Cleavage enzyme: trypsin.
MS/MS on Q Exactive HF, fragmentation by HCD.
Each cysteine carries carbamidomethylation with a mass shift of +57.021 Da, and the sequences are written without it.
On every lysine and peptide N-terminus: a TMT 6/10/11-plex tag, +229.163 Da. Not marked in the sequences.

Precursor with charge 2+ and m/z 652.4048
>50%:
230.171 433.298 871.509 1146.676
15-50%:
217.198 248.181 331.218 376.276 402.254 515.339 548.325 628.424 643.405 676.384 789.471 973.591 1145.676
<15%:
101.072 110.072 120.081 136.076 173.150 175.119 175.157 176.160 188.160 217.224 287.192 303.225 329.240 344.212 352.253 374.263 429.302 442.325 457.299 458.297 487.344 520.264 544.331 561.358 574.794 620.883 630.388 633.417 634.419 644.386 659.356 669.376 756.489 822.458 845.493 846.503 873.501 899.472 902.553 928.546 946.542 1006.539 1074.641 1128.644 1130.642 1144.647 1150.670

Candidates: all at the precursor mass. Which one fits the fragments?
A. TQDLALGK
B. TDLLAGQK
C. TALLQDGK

Pick C, TALLQDGK. In terms of matched b and y ions, the counts are 6 for A, 5 for B and 13 for C.

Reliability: secure
Annotated peaks: Q immonium at 101.072 | tag ion at 230.171 | a1 at 303.225 | b1 at 331.218 | a2 at 374.263 | y1 at 376.276 | b2 at 402.254 | y2 at 433.298 | a3 at 487.344 | b3 at 515.339 | y3 at 548.325 | b4 at 628.424 | p-H2O++ at 643.405 | y4-NH3 at 659.356 | y4 at 676.384 | b5 at 756.489 | y5 at 789.471 | b6 at 871.509 | y6 at 902.553 | y7 at 973.591